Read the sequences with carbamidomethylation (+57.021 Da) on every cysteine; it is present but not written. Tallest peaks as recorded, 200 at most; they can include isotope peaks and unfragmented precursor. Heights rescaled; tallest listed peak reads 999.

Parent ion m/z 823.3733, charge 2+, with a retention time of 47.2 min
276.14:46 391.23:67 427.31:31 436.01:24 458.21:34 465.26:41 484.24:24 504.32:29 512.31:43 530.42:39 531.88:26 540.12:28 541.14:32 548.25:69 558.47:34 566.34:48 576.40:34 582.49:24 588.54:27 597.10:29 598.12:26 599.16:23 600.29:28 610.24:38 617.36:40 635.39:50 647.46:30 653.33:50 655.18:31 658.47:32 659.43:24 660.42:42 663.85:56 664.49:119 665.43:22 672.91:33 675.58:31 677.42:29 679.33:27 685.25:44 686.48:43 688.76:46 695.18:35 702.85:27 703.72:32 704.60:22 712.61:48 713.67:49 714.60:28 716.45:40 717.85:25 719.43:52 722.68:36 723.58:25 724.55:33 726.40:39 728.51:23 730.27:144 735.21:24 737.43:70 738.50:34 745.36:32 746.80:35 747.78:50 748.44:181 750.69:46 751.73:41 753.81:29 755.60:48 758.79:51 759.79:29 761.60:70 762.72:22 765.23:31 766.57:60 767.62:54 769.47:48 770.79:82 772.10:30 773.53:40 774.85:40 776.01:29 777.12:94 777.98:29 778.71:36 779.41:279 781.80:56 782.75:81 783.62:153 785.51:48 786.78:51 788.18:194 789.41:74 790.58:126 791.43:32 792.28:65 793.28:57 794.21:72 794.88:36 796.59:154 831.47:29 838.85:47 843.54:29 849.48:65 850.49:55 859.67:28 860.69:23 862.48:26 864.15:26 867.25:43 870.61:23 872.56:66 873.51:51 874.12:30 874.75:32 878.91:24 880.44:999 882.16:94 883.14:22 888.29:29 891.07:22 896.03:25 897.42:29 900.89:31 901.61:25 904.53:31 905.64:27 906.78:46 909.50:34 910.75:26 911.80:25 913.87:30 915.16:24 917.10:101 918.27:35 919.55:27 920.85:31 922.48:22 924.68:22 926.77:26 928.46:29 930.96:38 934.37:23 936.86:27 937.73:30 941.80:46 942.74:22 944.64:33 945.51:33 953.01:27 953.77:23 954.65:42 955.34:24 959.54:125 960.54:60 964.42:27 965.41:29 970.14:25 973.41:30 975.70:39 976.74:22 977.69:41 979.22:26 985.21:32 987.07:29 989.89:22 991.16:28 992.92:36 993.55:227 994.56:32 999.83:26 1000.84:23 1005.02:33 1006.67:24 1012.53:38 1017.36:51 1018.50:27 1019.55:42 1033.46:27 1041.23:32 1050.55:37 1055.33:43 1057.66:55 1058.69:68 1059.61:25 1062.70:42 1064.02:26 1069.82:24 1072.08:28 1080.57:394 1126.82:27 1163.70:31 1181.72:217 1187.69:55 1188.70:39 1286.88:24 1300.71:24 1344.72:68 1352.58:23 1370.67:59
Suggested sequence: TAEYTSITDCIDTR [99%]
Formula: C67H108N18O28S
Mass error: +1.2 ppm
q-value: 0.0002
Neutral mass: 1644.732 Da
Interpreted peaks: 391.23 -> y3, 465.26 -> b4, 504.32 -> y4, 566.34 -> b5, 635.39 -> b6-18, 653.33 -> b6, 664.49 -> y5, 665.43 -> y5 13C, 748.44 -> b7-18, 779.41 -> y6, 849.48 -> b8-18, 862.48 -> y7-18, 880.44 -> y7, 993.55 -> y8, 994.56 -> y8 13C, 1080.57 -> y9, 1181.72 -> y10, 1344.72 -> y11, 1370.67 -> b12

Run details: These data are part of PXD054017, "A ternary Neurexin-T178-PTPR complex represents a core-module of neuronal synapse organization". The study's record names Mus musculus and Rattus norvegicus. Experimental condition: material: brain membrane fraction; treatment: affinity purification with anti-RTN4R; method: Orbitrap Elite, CID top10. Proteins were digested with trypsin. The fragment scans are low resolution (about ±0.5 m/z).